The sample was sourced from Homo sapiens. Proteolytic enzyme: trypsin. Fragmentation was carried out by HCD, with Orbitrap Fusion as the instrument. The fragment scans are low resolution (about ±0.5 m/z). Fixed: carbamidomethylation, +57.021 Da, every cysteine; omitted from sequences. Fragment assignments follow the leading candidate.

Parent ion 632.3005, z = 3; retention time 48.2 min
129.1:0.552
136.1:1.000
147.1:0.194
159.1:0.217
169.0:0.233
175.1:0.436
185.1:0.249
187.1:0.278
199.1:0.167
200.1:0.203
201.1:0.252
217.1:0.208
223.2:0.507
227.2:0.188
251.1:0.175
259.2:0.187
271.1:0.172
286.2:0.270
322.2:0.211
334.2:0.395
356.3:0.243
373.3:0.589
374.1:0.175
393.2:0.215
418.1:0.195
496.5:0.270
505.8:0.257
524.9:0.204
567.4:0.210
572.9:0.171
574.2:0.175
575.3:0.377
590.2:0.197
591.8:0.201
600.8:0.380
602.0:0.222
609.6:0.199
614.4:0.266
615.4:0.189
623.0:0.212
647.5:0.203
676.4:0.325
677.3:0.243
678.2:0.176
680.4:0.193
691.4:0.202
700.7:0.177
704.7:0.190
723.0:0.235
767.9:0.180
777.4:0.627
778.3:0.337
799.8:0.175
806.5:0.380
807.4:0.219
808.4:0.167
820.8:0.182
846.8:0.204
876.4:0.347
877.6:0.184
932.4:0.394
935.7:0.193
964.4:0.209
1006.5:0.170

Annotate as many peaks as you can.
* 175.1 = y1
* 373.3 = y3
* 575.3 = y5
* 676.4 = y6
* 777.4 = y7
* 876.4 = y8
* 591.8 = y11++
* 251.1 = b2
* 322.2 = b3
* 259.2 = y2-NH3
* 223.2 = a2
* 136.1 = imm. Y
* 374.1 = y3 iso1
* 778.3 = y7 iso1

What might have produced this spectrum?
SYAYTQAAYVTTSDPTR, firm, 99%

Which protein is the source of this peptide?
Dystrophin (DMD, P11532), residues 298 to 314.

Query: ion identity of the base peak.
mz=136.1; ion=imm. Y; description=the immonium ion of tyrosine

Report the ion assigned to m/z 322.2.
It is b3 at m/z 322.2: the first 3 residues (SYA), charge 1+.